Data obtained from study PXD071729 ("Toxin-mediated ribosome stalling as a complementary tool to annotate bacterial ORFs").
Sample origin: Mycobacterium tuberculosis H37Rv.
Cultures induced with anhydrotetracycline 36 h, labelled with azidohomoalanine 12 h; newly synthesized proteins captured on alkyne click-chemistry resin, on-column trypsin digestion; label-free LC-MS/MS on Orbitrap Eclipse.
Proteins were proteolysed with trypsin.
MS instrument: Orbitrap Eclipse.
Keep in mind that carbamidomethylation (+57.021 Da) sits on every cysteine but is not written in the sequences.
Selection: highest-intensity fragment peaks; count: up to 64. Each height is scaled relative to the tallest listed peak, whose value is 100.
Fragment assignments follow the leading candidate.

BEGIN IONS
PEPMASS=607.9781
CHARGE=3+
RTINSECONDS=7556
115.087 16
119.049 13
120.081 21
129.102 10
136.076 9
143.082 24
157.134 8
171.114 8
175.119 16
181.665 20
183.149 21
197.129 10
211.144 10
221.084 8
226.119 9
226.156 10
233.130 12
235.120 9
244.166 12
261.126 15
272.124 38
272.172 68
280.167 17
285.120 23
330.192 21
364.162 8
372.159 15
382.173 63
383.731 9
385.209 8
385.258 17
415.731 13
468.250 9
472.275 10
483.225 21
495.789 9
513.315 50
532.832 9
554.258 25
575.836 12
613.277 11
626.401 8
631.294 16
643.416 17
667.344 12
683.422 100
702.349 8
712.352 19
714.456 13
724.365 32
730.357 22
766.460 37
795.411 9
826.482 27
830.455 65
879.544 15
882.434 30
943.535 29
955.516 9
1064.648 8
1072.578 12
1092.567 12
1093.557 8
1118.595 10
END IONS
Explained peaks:
285.12  y2 +HE
382.17  y3 +P
483.23  y4 +T
554.26  y5 +A
667.34  y6 +L
724.37  y7 +G
882.43  y9 +SA
1092.57  y11 +PI
631.29  b7
730.36  b8 +V
364.16  y3-H2O
613.28  b7-H2O
712.35  b8-H2O
Matches:
#1 AGQGSVMVPISAGLATPHE (0.99)
Mods: none
Precursor error: +1.9 ppm
Matched intensity: 24%
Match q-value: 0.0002
Protein match: Putative lipoprotein LpqE (lpqE, P9WK63)
Organism: Mycobacterium tuberculosis
Stretches of unproven order: A1-M7, P9-I10, S11-A12, H18-E19
Looks chimeric with: AAELM(ox)GIQIPR, charge 2, m/z 607.83; its peaks: b2 143.08, y1 175.12, b3 272.12, y2 272.17, b4 385.21, y3 385.26, y4 513.32, y5 626.40, y6 683.42, b7 702.35, y7 830.46, y9 1072.58